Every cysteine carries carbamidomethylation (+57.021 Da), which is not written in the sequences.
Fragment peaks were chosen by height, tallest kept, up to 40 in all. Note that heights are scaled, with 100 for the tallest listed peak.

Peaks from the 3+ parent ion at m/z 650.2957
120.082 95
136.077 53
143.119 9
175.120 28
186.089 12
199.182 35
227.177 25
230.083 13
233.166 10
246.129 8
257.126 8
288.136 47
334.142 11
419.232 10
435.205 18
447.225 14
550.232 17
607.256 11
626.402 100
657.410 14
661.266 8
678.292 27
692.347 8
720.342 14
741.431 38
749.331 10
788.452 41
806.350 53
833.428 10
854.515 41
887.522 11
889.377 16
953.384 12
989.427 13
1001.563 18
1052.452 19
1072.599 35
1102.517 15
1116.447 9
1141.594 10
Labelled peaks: 175.120: y1, 435.205: y3, 550.232: y4, 678.292: y5, 749.331: y6, 806.350: y7, 953.384: y8, 1116.447: y9, 447.225: b4, 607.256: b5, 720.342: b6, 833.428: b7, 661.266: y5-NH3, 1052.452: y9-CH4SO, 419.232: a4, 692.347: a6, 199.182: int II-CO, 227.177: int II, 257.126: int GAQ, 120.082: imm. F, 136.077: imm. Y
Interpretation: FGLECIIYM(ox)GAQDMER (almost certain)
Molecular formula: C83H129N21O27S3 | Calculated mass: 1947.8529 Da | Error: +6.3 ppm | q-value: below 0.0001 | Measured neutral mass: 1947.865 Da | Order not fixed by the main ion series: F1-E4, M14-E15

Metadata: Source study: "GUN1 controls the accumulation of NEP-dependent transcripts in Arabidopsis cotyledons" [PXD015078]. The origin of the sample is Arabidopsis thaliana. The sample: strain: Col-0; genotype: wild type; material: seedlings (cotyledons); treatment: lincomycin; time: 6 days after sowing; extract: soluble protein fraction. Proteins were cut into peptides with trypsin. Instrument: Q Exactive.